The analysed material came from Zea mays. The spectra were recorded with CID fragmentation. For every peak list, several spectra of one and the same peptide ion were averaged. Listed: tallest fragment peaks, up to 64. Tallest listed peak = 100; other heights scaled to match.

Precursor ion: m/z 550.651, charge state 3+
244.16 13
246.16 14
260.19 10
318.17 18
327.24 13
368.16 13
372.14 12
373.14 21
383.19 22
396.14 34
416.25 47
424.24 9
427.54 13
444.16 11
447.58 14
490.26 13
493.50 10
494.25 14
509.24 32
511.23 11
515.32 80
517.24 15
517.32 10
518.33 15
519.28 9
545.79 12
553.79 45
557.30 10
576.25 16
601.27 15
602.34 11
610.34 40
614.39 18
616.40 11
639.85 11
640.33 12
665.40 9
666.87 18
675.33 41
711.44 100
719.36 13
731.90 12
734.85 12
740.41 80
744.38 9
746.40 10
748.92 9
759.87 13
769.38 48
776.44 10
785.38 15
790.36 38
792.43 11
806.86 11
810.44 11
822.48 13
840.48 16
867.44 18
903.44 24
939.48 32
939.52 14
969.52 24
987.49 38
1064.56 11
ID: GLFLLHEEPVVLQR (confidence 0.99)
Mods: none | Chemical formula: C77H124N20O20 | Calculated mass: 1648.9301 Da | Matched intensity: 45% | Cleavages seen: 10 of 13
Marked peaks: 416.25 y3; 515.32 y4; 614.39 y5; 711.44 y6; 840.48 y7; 969.52 y8; 553.79 y9^2+; 610.34 y10^2+; 666.87 y11^2+; 740.41 y12^2+; 318.17 b3; 810.44 b7; 939.48 b8; 822.48 y7-18; 731.90 y12-17^2+; 792.43 b7-18; 396.14 HEE internal